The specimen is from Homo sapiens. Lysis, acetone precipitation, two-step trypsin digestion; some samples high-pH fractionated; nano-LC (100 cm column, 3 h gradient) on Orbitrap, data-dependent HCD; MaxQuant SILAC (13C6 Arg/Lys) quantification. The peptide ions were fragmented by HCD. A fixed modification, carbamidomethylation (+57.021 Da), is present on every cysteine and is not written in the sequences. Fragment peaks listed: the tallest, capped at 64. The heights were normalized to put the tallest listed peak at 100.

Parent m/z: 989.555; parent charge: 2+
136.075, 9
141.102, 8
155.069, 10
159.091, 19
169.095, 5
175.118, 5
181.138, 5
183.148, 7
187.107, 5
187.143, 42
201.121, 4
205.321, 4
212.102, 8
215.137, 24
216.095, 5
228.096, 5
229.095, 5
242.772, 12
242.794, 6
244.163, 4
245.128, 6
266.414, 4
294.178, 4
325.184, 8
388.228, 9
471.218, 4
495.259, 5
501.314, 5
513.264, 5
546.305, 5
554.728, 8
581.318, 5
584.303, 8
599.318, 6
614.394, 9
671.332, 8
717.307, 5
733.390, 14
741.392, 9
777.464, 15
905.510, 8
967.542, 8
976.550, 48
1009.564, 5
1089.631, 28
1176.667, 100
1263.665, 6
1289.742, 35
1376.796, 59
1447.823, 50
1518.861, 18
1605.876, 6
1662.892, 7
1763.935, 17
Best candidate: TITGSAASISLAQYLINVR
Reliability: 99%
Modified residues: none | Formula: C87H148N24O28 | Monoisotopic mass: 1977.0895 Da | Matched intensity: 72% | Bond coverage: 16 of 18 | Order not fixed by the main ion series: T1-I2, N17-V18
Fragment ions: 136.075 Y immonium, 175.118 y(1), 187.143 a(2), 201.121 int. SI, 215.137 b(2), 216.095 int. GSA, 388.228 y(3), 501.314 y(4), 513.264 b(6)-H2O, 584.303 b(7)-H2O, 614.394 y(5), 671.332 b(8)-H2O, 777.464 y(6), 905.510 y(7), 976.550 y(8), 1089.631 y(9), 1176.667 y(10), 1289.742 y(11), 1376.796 y(12), 1447.823 y(13), 1518.861 y(14), 1605.876 y(15), 1662.892 y(16), 1763.935 y(17)